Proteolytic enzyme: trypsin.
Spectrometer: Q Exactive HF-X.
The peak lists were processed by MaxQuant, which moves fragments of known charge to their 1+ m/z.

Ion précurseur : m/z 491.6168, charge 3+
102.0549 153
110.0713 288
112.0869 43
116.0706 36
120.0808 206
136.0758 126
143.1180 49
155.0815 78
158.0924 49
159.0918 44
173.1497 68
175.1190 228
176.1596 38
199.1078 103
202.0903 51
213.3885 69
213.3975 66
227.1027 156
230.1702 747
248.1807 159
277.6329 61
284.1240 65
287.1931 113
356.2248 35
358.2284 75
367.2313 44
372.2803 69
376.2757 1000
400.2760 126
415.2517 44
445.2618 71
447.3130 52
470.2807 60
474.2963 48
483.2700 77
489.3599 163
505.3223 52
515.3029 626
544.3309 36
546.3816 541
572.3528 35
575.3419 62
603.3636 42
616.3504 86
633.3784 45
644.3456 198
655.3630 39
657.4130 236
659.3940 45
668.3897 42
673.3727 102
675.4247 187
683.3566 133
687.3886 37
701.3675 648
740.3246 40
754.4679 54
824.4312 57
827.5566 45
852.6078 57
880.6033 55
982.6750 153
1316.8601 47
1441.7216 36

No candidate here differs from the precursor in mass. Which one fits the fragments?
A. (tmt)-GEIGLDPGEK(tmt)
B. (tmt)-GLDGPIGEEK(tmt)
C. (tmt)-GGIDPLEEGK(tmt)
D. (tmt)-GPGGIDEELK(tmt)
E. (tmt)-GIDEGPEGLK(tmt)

Candidate E.

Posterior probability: 99%
Peak assignments: 376.2757 is y1; 489.3599 is y2; 546.3816 is y3; 675.4247 is y4; 415.2517 is y6++; 287.1931 is b1; 400.2760 is b2; 515.3029 is b3; 644.3456 is b4; 701.3675 is b5; 657.4130 is y4-H2O; 754.4679 is y5-H2O; 683.3566 is b5-H2O; 372.2803 is a2; 616.3504 is a4; 673.3727 is a5; 155.0815 is internal GP; 199.1078 is internal PE-CO; 227.1027 is internal PE; 284.1240 is internal EGP; 102.0549 is imm E; 230.1702 is intact tag